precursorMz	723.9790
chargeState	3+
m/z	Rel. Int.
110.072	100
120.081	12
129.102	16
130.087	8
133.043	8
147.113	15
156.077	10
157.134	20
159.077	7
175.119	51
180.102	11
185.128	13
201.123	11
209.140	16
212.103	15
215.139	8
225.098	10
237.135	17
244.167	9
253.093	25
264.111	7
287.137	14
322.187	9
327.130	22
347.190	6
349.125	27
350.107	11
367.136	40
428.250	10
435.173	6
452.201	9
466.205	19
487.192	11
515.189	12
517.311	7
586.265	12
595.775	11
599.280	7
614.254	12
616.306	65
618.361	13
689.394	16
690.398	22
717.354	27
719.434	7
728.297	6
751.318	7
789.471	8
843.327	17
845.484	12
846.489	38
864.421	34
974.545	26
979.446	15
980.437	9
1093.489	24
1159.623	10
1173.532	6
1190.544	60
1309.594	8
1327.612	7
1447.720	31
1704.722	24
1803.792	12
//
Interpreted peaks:
110.072 → imm H
616.306 → y5
1190.544 → y10
175.119 → y1
367.136 → b3
864.421 → y7
717.354 → y6
349.125 → b3-H2O
253.093 → int DH
1704.722 → y14
1093.489 → y9
327.130 → int PND
466.205 → b4
237.135 → int HV
843.327 → b7
209.140 → int HV-CO
979.446 → y8
212.103 → int PN
1803.792 → y15
120.081 → imm F
515.189 → int FDDH
350.107 → b3-NH3
595.775 → y10++
225.098 → int DH-CO
1309.594 → y11-H2O
1327.612 → y11
599.280 → y5-NH3
728.297 → b6
Interpretation: NDHVFDDHPNDFTPTQDR
P(correct): 0.99
PTMs: none; Precursor error: +0.2 ppm; Cleavages seen: 11 of 17; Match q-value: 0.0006

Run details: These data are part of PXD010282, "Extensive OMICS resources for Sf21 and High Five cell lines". The study's record names Spodoptera frugiperda and Trichoplusia ni. Proteogenomic resource study building genome assemblies and gene predictions for the insect cell lines Sf21 (Spodoptera frugiperda) and High Five (Trichoplusia ni). Deep proteomes of each cell line were acquired to validate predicted genes; there is no experimental treatment. Recorded for this sample: strain: Sf21; material: cells; extract: tryptic peptides, high pH reversed-phase prefractionated; method: MaxQuant Andromeda peak list, HCD FTMS. The enzyme used for digestion was trypsin. These are deconvoluted peaks, so an ion of higher charge, the precursor included, can appear at its 1+ m/z.